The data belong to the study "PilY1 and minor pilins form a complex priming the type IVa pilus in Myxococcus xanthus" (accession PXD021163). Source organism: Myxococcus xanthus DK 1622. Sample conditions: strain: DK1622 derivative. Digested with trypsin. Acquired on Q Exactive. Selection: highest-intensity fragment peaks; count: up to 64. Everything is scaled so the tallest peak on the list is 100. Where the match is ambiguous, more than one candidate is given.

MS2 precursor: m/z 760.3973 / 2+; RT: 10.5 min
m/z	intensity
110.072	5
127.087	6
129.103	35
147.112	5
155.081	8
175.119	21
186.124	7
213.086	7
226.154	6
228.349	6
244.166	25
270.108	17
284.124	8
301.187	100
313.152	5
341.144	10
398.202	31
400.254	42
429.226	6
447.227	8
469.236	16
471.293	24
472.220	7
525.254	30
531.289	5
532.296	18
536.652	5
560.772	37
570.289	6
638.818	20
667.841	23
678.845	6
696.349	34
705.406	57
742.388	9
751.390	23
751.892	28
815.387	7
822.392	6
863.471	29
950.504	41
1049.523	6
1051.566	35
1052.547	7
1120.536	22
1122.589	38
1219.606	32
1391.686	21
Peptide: KGPDATSGTPHAVGPK (99%)
Modifications: none
Chemical formula: C65H106N20O22
Theoretical neutral mass: 1518.7791 Da
Bonds covered: 12 of 15
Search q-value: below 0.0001
Source protein: RND transporter, hydrophobe/amphiphile efflux-1 (HAE1) family (MXAN_2967, Q1D847)
Taxon: Myxococcus xanthus
What each peak is: 110.072 imm H; 127.087 int. GP-CO; 129.103 y1-H2O; 147.112 y1; 155.081 int. GP; 186.124 b2; 213.086 int. PD; 226.154 y2-H2O; 244.166 y2; 270.108 int. GPD; 284.124 int. PDA; 301.187 y3; 341.144 int. GPDA; 398.202 b4; 400.254 y4; 469.236 b5; 471.293 y5; 525.254 b11 2+; 560.772 b12 2+; 570.289 b6; 638.818 b14 2+; 667.841 y14 2+; 696.349 y15 2+; 705.406 y7; 751.390 parent-H2O 2+; 751.892 parent-NH3 2+; 815.387 b9; 863.471 y9; 950.504 y10; 1120.536 b12; 1122.589 y12; 1219.606 b13; 1391.686 y15